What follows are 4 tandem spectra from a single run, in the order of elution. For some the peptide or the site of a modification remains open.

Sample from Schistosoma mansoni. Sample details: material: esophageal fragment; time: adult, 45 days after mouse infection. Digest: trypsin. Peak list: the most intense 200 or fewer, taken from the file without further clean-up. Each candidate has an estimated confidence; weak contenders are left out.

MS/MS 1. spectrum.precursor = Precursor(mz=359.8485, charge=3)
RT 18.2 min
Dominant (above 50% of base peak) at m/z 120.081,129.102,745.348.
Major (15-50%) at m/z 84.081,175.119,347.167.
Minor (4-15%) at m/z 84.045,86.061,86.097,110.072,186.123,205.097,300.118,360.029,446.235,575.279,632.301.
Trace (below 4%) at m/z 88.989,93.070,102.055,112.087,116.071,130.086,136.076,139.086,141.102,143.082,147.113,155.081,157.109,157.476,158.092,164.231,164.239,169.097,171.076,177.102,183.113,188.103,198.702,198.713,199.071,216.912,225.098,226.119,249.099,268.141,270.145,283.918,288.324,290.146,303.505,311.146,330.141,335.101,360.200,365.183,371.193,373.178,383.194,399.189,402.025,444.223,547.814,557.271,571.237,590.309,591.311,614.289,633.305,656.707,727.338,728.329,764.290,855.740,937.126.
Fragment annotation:
| m/z | ion |
|---|---|
| 175.119 | y1 |
| 290.146 | y2 |
| 347.167 | y3 |
| 575.279 | y5 |
| 745.348 | y7 |
| 373.178 | y7++ |
| 205.097 | b2 |
| 446.235 | b4 |
| 632.301 | b6 |
| 157.109 | y1-H2O |
| 158.092 | y1-NH3 |
| 330.141 | y3-NH3 |
| 557.271 | y5-H2O |
| 727.338 | y7-H2O |
| 614.289 | b6-H2O |
| 177.102 | a2 |
| 143.082 | internal-P[Oxidation]G-CO |
| 171.076 | internal-P[Oxidation]G |
| 186.123 | internal-GK |
| 300.118 | internal-P[Oxidation]GE |
| 399.189 | internal-P[Oxidation]GEV |
| 571.237 | internal-P[Oxidation]GEVGD |
| 84.045 | E-H2O immonium |
| 84.081 | K-NH3 immonium |
| 102.055 | E immonium |
| 112.087 | R-NH3 immonium |
| 120.081 | F immonium |
| 633.305 | b6 iso1 |
Peptide call: FGKP[Oxidation]GEVGDR (prob. 75%)

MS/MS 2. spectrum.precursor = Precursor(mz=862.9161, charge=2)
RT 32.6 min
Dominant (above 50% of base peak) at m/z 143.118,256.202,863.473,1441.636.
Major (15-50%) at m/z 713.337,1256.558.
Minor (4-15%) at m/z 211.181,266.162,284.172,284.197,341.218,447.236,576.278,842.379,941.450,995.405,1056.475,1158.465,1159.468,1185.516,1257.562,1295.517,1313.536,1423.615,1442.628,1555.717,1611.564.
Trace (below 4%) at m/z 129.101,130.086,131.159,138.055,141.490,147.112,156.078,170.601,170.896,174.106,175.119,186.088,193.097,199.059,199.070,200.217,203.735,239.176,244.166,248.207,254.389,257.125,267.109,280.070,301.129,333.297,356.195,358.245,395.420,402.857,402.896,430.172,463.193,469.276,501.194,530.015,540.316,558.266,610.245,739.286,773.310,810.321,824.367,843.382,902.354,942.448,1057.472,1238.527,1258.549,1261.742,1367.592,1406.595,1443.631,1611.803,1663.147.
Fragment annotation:
| m/z | ion |
|---|---|
| 147.112 | y1 |
| 284.172 | y2 |
| 447.236 | y3 |
| 576.278 | y4 |
| 713.337 | y5 |
| 842.379 | y6 |
| 941.450 | y7 |
| 1056.475 | y8 |
| 1185.516 | y9 |
| 1256.558 | y10 |
| 284.197 | b2 |
| 341.218 | b3 |
| 469.276 | b4 |
| 540.316 | b5 |
| 129.101 | y1-H2O |
| 130.086 | y1-NH3 |
| 266.162 | y2-H2O |
| 558.266 | y4-H2O |
| 824.367 | y6-H2O |
| 1367.592 | y11-NH3 |
| 1423.615 | y12-H2O |
| 143.118 | a1 |
| 256.202 | a2 |
| 186.088 | internal-GQ |
| 257.125 | internal-GQA |
| 267.109 | internal-EH |
| 301.129 | internal-YH |
| 430.172 | internal-HEY |
| 843.382 | y6 iso1 |
| 942.448 | y7 iso1 |
| 1057.472 | y8 iso1 |
| 1257.562 | y10 iso1 |
Peptide call: [Carbamidomethyl]-LIGQAEDVEHEYHK (prob. 70%)

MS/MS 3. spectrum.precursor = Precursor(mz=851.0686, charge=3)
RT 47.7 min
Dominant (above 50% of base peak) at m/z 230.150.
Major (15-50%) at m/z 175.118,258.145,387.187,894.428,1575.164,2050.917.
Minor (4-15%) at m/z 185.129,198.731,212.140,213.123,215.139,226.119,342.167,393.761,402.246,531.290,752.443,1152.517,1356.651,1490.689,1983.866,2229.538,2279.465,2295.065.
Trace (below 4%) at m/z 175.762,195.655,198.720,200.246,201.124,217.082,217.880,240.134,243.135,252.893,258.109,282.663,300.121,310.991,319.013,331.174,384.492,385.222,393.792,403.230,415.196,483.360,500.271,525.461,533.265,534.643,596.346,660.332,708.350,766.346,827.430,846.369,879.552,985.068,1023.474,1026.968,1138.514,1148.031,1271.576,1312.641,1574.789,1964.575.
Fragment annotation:
| m/z | ion |
|---|---|
| 175.118 | y1 |
| 402.246 | y3 |
| 531.290 | y4 |
| 660.332 | y5 |
| 894.428 | y7 |
| 1023.474 | y8 |
| 1152.517 | y9 |
| 258.145 | b2 |
| 387.187 | b3 |
| 500.271 | b4 |
| 385.222 | y3-NH3 |
| 1490.689 | y12-NH3 |
| 240.134 | b2-H2O |
| 230.150 | a2 |
| 201.124 | internal-IS |
| 215.139 | internal-LE-CO |
| 217.082 | internal-SE |
| 243.135 | internal-LE |
| 258.109 | internal-EQ |
| 415.196 | internal-REE |
Peptide call: [Carbamidomethyl]-SLEISEQEAAQREEAYEENIR (prob. 75%)

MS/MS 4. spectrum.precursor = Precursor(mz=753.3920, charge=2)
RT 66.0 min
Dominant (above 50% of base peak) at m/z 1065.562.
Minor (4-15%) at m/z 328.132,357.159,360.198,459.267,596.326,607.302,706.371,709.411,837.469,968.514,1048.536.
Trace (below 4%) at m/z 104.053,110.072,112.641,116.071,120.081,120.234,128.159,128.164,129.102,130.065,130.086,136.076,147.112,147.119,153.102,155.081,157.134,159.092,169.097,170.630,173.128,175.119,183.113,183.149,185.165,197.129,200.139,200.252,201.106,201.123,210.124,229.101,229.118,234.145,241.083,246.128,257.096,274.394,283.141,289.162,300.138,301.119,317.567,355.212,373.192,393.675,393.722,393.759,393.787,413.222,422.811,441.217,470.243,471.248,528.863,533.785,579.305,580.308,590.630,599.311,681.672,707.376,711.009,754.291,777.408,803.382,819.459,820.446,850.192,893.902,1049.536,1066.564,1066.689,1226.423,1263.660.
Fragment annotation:
| m/z | ion |
|---|---|
| 175.119 | y1 |
| 289.162 | y2 |
| 360.198 | y3 |
| 459.267 | y4 |
| 596.326 | y5 |
| 709.411 | y6 |
| 355.212 | y6++ |
| 837.469 | y7 |
| 968.514 | y8 |
| 1065.562 | y9 |
| 257.096 | b2 |
| 328.132 | b3 |
| 441.217 | b4 |
| 579.305 | y5-NH3 |
| 820.446 | y7-NH3 |
| 1048.536 | y9-NH3 |
| 229.101 | a2 |
| 300.138 | a3 |
| 413.222 | a4 |
| 357.159 | internal-PMQ |
| 373.192 | internal-MQL |
| 470.243 | internal-IPMQ |
| 607.302 | internal-PMQLH |
| 706.371 | internal-PMQLHV |
| 104.053 | M immonium |
| 110.072 | H immonium |
| 471.248 | internal-IPMQ iso1 |
| 580.308 | y5-NH3 iso1 |
| 707.376 | internal-PMQLHV iso1 |
| 1049.536 | y9-NH3 iso1 |
| 1066.564 | y9 iso1 |
Peptide call: C[Pyro-carbamidomethyl]LAIPMQLHVANR (prob. 70%)